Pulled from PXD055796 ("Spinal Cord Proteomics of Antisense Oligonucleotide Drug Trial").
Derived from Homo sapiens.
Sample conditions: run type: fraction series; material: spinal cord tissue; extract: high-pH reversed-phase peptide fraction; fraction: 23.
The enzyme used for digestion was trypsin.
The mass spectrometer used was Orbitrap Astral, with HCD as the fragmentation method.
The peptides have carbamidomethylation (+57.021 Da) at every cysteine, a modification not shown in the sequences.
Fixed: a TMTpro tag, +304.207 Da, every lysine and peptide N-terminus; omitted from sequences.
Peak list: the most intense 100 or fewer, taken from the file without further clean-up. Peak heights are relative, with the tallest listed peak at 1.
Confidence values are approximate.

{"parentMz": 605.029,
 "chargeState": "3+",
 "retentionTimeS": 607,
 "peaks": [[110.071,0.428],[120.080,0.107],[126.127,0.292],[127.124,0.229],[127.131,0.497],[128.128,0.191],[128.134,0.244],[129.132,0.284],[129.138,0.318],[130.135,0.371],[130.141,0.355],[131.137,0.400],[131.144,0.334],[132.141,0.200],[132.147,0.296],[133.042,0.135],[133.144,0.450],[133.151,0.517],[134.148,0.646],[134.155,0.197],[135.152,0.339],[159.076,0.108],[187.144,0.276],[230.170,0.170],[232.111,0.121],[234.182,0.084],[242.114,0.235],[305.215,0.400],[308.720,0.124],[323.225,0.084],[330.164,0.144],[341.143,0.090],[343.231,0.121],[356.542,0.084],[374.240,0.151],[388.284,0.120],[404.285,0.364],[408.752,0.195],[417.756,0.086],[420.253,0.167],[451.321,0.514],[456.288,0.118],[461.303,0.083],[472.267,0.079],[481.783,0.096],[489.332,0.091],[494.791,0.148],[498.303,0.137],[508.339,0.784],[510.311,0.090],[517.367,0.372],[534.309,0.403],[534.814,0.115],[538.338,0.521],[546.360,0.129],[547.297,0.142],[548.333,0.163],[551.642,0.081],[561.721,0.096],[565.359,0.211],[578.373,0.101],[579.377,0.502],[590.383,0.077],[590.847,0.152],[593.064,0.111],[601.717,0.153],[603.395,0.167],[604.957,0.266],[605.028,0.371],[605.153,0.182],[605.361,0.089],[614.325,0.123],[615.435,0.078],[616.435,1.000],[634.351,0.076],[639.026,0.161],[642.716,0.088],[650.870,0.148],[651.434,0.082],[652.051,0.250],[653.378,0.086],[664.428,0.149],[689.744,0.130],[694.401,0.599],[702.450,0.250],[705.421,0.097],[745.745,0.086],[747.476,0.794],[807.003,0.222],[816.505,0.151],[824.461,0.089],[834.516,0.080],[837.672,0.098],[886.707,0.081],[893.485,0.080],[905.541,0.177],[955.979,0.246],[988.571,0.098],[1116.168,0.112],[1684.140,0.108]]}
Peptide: VIVMSATLDAGK, 99%
PTMs: only the fixed ones
Elemental formula: C68[13C]14H143N15[15N]4O23S
Bond coverage: 10 of 11
Protein: ATP-dependent RNA helicase DHX15 (DHX15, O43143)
Location: 288-299
Organism: Homo sapiens
Observed mass: 1812.065 Da
Annotation:
- 126.127: reporter ion
- 127.124: reporter ion
- 127.131: reporter ion
- 128.128: reporter ion
- 128.134: reporter ion
- 129.132: reporter ion
- 129.138: reporter ion
- 130.135: reporter ion
- 130.141: reporter ion
- 131.137: reporter ion
- 131.144: reporter ion
- 132.141: reporter ion
- 132.147: reporter ion
- 133.144: reporter ion
- 133.151: reporter ion
- 134.148: reporter ion
- 134.155: reporter ion
- 135.152: reporter ion
- 305.215: intact tag
- 330.164: int(TLD)
- 404.285: b1
- 451.321: y1
- 481.783: y7-17(2+)
- 508.339: y2
- 517.367: b2
- 579.377: y3
- 605.028: precursor(3+)
- 605.361: precursor(3+) 13C
- 616.435: b3
- 694.401: y4
- 747.476: b4
- 816.505: b5-18
- 834.516: b5
- 905.541: b6
- 988.571: b7-18